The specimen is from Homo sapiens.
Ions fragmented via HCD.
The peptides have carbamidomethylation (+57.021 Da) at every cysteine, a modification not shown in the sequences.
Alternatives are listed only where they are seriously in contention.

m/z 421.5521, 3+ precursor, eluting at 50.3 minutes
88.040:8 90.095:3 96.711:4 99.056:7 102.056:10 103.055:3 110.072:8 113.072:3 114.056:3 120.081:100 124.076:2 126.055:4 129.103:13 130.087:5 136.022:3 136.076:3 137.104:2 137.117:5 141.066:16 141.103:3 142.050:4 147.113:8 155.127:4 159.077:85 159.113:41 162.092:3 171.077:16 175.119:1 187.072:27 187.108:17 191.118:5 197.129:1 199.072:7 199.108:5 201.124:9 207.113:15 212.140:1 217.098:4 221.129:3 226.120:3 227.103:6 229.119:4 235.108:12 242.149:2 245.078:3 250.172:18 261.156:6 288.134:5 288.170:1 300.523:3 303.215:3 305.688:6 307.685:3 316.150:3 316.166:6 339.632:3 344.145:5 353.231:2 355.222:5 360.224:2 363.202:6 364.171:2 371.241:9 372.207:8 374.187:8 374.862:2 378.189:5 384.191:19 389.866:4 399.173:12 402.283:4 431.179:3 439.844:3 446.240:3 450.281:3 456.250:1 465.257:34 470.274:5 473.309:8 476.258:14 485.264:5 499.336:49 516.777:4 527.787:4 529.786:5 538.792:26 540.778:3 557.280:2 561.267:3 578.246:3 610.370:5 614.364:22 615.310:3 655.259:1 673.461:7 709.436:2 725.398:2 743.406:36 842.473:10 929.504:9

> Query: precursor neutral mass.
1261.634 Da, where the mass equals 3 times (m/z − 1.00728).

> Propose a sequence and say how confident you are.
DAFSVEDPVRK
Conf.: 0.99

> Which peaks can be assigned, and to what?
* 88.040 = a(1)
* 102.056 = E immonium
* 120.081 = F immonium
* 129.103 = y(1)-H2O
* 130.087 = y(1)-NH3
* 147.113 = y(1)
* 159.077 = a(2)
* 159.113 = int SV-CO
* 187.072 = b(2)
* 187.108 = int SV
* 197.129 = int PV
* 201.124 = int VE-CO
* 207.113 = int FS-CO
* 217.098 = int FS-H2O
* 229.119 = int VE
* 235.108 = int FS
* 245.078 = int ED
* 250.172 = y(4)++
* 303.215 = y(2)
* 307.685 = y(5)++
* 316.150 = int SVE
* 344.145 = int VED
* 353.231 = int PVR
* 363.202 = y(6)-H2O++
* 372.207 = y(6)++
* 402.283 = y(3)
* 431.179 = int SVED
* 456.250 = y(8)-H2O++
* 465.257 = y(8)++
* 499.336 = y(4)
* 529.786 = y(9)-H2O++
* 538.792 = y(9)++
* 614.364 = y(5)
* 725.398 = y(6)-H2O
* 743.406 = y(6)
* 842.473 = y(7)
* 929.504 = y(8)